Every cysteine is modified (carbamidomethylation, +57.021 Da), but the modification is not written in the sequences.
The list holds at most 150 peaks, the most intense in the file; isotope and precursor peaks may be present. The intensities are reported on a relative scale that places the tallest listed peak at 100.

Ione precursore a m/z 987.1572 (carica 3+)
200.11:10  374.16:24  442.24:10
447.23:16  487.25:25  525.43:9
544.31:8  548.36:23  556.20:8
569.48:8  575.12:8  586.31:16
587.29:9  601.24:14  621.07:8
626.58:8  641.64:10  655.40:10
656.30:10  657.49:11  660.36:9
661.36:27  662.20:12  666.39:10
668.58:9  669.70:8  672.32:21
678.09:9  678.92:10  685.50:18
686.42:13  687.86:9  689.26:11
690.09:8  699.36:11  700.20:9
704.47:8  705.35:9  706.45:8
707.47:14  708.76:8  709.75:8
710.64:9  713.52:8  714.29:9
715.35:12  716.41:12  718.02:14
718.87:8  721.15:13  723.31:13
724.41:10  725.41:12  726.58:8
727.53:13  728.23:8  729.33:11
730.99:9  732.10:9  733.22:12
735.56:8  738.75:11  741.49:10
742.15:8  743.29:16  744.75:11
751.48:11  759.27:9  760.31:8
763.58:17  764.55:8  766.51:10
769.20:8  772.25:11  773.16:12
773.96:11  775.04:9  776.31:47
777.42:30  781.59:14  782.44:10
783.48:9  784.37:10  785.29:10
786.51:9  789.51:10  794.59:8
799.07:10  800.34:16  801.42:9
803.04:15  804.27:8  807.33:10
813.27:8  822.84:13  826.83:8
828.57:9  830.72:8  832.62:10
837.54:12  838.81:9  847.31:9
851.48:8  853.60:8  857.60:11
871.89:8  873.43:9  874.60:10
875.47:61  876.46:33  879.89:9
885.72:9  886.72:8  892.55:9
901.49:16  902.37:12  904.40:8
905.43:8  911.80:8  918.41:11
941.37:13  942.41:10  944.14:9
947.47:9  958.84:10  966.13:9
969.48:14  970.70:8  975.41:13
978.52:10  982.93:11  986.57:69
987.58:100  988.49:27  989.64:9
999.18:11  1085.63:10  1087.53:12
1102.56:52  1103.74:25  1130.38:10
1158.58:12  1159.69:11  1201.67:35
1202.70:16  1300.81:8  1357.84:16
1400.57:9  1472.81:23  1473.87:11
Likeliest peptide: VVPFELPMGEGEAMN[Deamidated]GVVNIVDLTGSQR (80%)
Marked peaks: 875.47: y8 | 1102.56: y10 | 776.31: y7 | 1201.67: y11 | 876.46: y8 M+1 | 777.42: y7 M+1 | 661.36: y6 | 1103.74: y10 M+1 | 1472.81: y14 | 548.36: y5 | 447.23: y4 | 1202.70: y11 M+1 | 1357.84: y13 | 662.20: y6 M+1 | 1473.87: y14 M+1 | 879.89: b17^2 | 1300.81: y12

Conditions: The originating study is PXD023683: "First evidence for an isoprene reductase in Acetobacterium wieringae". The sample was digested using trypsin. Peptides were fragmented with HCD and the spectra were recorded on Orbitrap Fusion Lumos. MS2 resolution: low (0.5 m/z tolerance).